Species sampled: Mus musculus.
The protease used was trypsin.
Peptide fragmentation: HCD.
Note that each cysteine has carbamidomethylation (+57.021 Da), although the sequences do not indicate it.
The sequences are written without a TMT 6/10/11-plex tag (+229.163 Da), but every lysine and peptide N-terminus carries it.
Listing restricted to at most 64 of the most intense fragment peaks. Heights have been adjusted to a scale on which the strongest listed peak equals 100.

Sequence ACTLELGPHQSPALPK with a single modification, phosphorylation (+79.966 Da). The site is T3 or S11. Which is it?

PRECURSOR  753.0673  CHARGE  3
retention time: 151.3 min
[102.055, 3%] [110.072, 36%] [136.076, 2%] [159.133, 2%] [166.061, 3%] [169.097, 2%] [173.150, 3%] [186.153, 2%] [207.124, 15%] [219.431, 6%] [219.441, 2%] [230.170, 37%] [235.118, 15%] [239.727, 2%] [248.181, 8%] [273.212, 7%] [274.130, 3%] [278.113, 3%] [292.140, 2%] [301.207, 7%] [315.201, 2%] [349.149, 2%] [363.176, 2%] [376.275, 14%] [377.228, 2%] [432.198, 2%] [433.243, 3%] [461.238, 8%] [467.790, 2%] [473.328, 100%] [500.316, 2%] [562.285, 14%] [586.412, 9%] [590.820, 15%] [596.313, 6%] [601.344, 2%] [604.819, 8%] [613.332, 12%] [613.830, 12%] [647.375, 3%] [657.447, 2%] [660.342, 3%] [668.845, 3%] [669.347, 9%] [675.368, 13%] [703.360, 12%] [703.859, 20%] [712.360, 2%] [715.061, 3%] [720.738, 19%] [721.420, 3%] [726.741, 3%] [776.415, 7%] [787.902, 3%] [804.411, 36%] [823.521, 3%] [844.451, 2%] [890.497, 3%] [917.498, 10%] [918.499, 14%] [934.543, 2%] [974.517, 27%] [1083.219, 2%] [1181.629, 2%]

The modification is placed on S11, which gives ACTLELGPHQS(ph)PALPK. Judged by b3 at 562.285, b5 at 804.411 and b7 at 974.517, the fit is to S11 and not to T3.

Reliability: almost certain, 99%
Assigned peaks:
immonium E 102.055
immonium H 110.072
internal PA 169.097
internal PH-28 207.124
tag ion 230.170
internal PH 235.118
a1 273.212
internal GPH 292.140
b1 301.207
internal PHQ 363.176
y1 376.275
a2 433.243
b2 461.238
y2 473.328
b3 562.285
y3 586.412
b9(2+) 604.819
a4 647.375
y4 657.447
b10(2+) 668.845
b4 675.368
b11-98(2+) 703.360
a5 776.415
b5 804.411
y6-98 823.521
b6 917.498
b7 974.517